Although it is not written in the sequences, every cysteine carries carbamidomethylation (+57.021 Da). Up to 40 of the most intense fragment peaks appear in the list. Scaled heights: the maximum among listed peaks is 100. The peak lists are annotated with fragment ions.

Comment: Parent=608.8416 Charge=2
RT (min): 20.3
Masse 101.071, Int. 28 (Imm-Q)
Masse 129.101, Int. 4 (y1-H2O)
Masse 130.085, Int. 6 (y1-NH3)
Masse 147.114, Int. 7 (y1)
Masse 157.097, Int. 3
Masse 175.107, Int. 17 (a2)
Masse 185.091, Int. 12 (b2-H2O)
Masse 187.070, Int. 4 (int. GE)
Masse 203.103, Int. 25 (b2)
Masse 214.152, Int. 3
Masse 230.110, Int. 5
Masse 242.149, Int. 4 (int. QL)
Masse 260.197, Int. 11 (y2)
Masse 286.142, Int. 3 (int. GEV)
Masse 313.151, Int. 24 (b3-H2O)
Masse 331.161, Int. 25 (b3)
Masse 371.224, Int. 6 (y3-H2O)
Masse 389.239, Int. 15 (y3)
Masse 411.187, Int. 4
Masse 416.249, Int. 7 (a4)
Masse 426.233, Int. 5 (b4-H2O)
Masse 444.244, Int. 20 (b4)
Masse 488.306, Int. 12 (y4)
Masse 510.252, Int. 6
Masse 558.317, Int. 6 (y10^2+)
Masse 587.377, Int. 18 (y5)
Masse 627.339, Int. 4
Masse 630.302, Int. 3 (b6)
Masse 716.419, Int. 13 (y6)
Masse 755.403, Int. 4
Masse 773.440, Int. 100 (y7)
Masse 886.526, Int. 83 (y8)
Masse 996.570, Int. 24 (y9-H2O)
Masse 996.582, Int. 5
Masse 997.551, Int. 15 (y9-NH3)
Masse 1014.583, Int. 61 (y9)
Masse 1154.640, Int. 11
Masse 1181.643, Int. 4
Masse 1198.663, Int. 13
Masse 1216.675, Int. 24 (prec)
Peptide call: TTQLGEVVELK (confidence 99%)
Theoretical neutral mass: 1215.6711 Da
Precursor error: -2.0 ppm
Matched intensity: 90%
Order not shown by the fragments: none

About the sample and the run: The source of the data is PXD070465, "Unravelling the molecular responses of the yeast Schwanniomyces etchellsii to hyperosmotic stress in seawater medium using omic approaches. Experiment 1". Experimental condition: organism: Schwanniomyces etchellsii; strain: CECT 11406; material: yeast cells. Enzyme: trypsin. The peptides were measured on TripleTOF 6600+.